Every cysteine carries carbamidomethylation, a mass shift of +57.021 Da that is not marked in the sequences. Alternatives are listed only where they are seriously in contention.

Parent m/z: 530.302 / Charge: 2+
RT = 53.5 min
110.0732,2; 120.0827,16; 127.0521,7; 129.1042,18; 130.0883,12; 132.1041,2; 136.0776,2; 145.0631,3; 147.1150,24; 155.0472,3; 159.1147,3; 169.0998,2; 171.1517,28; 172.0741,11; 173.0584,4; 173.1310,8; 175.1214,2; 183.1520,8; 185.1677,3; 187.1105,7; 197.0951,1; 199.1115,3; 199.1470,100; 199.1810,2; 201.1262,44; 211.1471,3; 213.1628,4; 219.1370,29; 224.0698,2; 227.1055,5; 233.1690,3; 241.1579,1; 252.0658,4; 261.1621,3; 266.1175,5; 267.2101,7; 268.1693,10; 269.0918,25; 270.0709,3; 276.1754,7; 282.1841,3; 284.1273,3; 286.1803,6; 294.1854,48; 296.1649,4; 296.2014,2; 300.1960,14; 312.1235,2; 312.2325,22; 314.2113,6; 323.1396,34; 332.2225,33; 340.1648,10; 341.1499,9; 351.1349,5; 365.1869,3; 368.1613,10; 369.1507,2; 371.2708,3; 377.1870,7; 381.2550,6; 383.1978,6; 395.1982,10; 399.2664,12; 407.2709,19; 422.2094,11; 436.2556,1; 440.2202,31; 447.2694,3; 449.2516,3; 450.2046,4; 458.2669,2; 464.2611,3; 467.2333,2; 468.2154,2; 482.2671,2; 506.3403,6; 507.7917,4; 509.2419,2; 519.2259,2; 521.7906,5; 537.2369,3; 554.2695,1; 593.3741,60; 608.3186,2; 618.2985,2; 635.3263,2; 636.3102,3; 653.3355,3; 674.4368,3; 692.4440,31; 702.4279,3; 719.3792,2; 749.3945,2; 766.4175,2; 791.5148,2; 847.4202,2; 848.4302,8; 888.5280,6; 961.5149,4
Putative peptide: GD[-18.0106]NVVSVIFK
Probability correct: 85%
Alternative assignments: nothing close
Theoretical neutral mass: 1058.5760 Da
Intensity explained: 42%
Backbone bonds with an ion: 8 of 9
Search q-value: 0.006
Neutral mass: 1058.589 Da
Stretches of unproven order: G1-D2
Assignments: 120.0827 (immonium F); 127.0521 (a2); 129.1042 (y1-H2O); 130.0883 (y1-NH3); 147.1150 (y1); 155.0472 (b2); 252.0658 (b3-NH3); 268.1693 (int. VVS-H2O); 269.0918 (b3); 276.1754 (y2-H2O); 282.1841 (int. SVI-H2O); 286.1803 (int. VVS); 294.1854 (y2); 300.1960 (int. SVI); 340.1648 (a4); 351.1349 (b4-NH3); 368.1613 (b4); 399.2664 (int. VSVI); 407.2709 (y3); 447.2694 (int. SVIF); 450.2046 (b5-NH3); 467.2333 (b5); 506.3403 (y4); 521.7906 (parent-NH3^2); 537.2369 (b6-NH3); 554.2695 (b6); 593.3741 (y5); 635.3263 (b7-H2O); 636.3102 (b7-NH3); 653.3355 (b7); 674.4368 (y6-H2O); 692.4440 (y6); 749.3945 (b8-NH3); 766.4175 (b8); 791.5148 (y7); 888.5280 (y8-NH3)

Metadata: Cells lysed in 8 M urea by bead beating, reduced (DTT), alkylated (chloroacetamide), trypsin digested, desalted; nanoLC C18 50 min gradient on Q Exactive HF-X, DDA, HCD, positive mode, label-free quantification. Conditions of this sample: material: bacterial cells; medium: meat simulation medium; time: exponential growth phase. Digested with trypsin. Precursors were fragmented using HCD; instrument: Q Exactive HF-X.